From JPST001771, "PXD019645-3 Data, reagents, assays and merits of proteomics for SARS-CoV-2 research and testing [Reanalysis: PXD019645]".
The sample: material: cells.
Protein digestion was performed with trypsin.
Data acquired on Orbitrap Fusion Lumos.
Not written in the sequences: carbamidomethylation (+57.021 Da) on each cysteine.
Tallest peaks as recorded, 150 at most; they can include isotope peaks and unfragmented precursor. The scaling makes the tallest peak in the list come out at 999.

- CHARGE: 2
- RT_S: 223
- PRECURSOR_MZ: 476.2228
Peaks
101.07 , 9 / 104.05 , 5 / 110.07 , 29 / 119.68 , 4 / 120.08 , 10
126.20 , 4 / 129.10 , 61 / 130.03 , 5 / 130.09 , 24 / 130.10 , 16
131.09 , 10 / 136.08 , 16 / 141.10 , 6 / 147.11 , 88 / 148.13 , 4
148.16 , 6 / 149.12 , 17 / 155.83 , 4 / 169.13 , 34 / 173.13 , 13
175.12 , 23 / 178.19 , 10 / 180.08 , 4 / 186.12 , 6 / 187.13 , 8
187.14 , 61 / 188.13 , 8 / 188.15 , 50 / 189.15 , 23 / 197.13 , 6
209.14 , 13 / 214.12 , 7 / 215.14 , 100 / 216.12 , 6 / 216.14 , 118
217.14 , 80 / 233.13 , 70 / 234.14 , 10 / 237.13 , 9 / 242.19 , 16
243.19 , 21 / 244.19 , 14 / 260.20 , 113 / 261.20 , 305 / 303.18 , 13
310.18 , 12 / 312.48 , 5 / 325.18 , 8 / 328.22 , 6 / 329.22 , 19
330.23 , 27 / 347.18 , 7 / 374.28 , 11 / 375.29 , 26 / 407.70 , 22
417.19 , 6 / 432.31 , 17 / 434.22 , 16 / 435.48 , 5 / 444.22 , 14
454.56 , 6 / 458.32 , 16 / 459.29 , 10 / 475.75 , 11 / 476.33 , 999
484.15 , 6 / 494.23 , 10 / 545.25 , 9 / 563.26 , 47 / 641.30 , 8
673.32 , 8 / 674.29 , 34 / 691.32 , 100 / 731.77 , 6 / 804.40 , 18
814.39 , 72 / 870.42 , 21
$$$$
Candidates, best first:
- M(ox)LQEMQR (0.99)
Chemical formula: C37H66N12O13S2; Calculated monoisotopic mass: 950.4314 Da; Matched intensity: 12%; Bonds covered: 6 of 6; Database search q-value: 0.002; Order not shown by the fragments: none
Assigned peaks: 101.07 (Q immonium); 104.05 (M immonium); 175.12 (y1); 197.13 (b2-CH4SO); 233.13 (a2); 303.18 (y2); 325.18 (b3-CH4SO); 417.19 (y3-NH3); 434.22 (y3); 444.22 (precursor-CH4SO 2+); 545.25 (y4-H2O); 563.26 (y4); 674.29 (y5-NH3); 691.32 (y5); 804.40 (y6)